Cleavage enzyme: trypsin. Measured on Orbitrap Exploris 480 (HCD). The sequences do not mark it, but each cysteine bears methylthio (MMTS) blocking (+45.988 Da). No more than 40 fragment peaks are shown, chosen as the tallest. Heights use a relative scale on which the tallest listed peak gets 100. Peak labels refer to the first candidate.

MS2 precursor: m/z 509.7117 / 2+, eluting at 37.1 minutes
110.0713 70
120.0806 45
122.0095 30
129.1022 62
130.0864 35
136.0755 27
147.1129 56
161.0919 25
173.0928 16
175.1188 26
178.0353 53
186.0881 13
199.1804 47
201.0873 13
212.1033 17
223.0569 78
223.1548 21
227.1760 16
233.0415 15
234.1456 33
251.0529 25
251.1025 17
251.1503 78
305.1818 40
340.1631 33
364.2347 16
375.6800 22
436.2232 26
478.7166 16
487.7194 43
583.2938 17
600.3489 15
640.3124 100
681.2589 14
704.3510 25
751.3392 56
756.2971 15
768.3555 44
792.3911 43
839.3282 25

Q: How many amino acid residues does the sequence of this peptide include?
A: 9 residues.

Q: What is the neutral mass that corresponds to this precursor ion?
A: 1017.409 Da, which is the difference m/z − 1.00728 multiplied by 2.

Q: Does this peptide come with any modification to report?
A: No modification to report.

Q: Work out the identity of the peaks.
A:
y1 +K: 147.1129
y2 +S: 234.1456
y3 +A: 305.1818
y4 +M: 436.2232
y5 +F: 583.2938
y6 +G: 640.3124
b2 +CT: 251.0529
y1-H2O: 129.1022
y1-NH3: 130.0864
y7-NH3: 751.3392
y7-H2O^2: 375.6800
b2-H2O: 233.0415
a1: 122.0095
a2: 223.0569
QG internal: 186.0881
F immonium: 120.0806

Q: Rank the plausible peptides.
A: CTQGFMASK
Confidence: near certain

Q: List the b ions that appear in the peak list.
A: b2.

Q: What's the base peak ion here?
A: What appears at m/z 640.3124 is y6, namely the last 6 residues (GFMASK), charge 1+.

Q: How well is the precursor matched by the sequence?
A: From the calculated m/z, 509.7114, an error of +0.6 ppm follows.

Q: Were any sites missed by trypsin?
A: None.